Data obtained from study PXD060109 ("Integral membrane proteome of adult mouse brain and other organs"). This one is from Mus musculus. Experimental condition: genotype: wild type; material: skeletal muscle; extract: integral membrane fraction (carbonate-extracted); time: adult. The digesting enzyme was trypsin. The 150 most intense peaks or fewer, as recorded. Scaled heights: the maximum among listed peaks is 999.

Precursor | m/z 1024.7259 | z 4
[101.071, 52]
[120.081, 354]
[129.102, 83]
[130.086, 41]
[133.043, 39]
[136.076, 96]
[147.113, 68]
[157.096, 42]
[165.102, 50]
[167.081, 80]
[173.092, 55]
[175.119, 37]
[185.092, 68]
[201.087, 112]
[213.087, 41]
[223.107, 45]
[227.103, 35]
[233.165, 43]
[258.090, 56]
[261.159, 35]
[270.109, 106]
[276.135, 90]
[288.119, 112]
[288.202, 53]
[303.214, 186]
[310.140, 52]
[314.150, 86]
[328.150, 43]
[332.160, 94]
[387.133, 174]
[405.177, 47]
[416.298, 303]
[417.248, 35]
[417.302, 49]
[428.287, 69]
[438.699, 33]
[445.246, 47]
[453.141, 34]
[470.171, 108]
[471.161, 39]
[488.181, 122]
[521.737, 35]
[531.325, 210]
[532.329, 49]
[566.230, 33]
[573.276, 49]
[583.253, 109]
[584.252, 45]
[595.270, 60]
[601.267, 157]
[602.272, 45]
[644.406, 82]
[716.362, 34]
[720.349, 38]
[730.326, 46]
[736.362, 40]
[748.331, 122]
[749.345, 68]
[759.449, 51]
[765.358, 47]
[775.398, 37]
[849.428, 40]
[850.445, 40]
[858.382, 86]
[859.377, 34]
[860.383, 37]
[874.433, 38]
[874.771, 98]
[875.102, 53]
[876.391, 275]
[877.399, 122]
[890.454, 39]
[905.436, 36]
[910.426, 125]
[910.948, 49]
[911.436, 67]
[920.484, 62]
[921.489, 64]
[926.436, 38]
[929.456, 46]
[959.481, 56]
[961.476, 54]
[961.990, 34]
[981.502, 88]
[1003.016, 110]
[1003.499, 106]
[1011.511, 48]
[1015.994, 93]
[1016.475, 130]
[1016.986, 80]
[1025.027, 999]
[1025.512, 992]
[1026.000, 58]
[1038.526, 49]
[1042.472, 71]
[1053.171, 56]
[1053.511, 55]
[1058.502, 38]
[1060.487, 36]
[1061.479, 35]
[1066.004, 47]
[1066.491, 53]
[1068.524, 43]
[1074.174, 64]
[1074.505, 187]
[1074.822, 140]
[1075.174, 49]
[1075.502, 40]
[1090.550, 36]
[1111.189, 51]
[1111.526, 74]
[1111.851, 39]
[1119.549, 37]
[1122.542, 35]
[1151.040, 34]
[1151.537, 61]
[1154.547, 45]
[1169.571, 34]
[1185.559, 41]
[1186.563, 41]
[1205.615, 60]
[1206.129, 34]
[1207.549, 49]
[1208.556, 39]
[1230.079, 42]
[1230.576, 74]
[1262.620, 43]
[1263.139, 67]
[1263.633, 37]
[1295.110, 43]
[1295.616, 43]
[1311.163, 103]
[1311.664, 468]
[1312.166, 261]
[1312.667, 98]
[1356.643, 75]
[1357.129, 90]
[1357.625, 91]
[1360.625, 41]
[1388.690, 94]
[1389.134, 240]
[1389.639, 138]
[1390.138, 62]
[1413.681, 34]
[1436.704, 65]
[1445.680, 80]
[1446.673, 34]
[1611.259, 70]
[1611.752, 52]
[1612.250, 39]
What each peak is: 147.113 -> y1+, 303.214 -> y2+, 416.298 -> y3+, 531.325 -> y4+, 644.406 -> y5+, 910.426 -> y7+, 1038.526 -> y8+, 1185.559 -> y9+, 1066.004 -> y17++, 1122.542 -> y18++, 1151.040 -> y19++, 1230.079 -> y21++, 1074.174 -> y28+++, 258.090 -> b2+, 387.133 -> b3+, 488.181 -> b4+, 601.267 -> b5+, 748.331 -> b6+, 876.391 -> b7+, 1060.487 -> b9+, 1207.549 -> b10+, 129.102 -> y1-H2O+, 130.086 -> y1-NH3+, 470.171 -> b4-H2O+, 583.253 -> b5-H2O+, 730.326 -> b6-H2O+, 858.382 -> b7-H2O+, 1042.472 -> b9-H2O+, 133.043 -> a1+, 270.109 -> internal ESA-H2O, 288.119 -> internal ESA, 310.140 -> internal PET-H2O, 314.150 -> internal PSF-H2O, 328.150 -> internal PET, 332.160 -> internal PSF, 445.246 -> internal PSFI, 716.362 -> internal PETLFQ, 101.071 -> immonium Q, 120.081 -> immonium F, 136.076 -> immonium Y, 417.302 -> y3+ isotope, 532.329 -> y4+ isotope, 584.252 -> b5-H2O+ isotope, 602.272 -> b5+ isotope, 877.399 -> b7+ isotope, 911.436 -> y7+ isotope, 1074.505 -> y28+++ isotope, 1151.537 -> y19++ isotope, 1186.563 -> y9+ isotope, 1208.556 -> b10+ isotope, 1230.576 -> y21++ isotope
Peptide: C(cam)PETLFQPSFIGMESAGIHETTYNSIM(ox)KC(triox)DIDIRK
Probability correct: 0.90
Close rivals: none in contention
Share of listed intensity explained: 36% | Bond coverage: 20 of 34 | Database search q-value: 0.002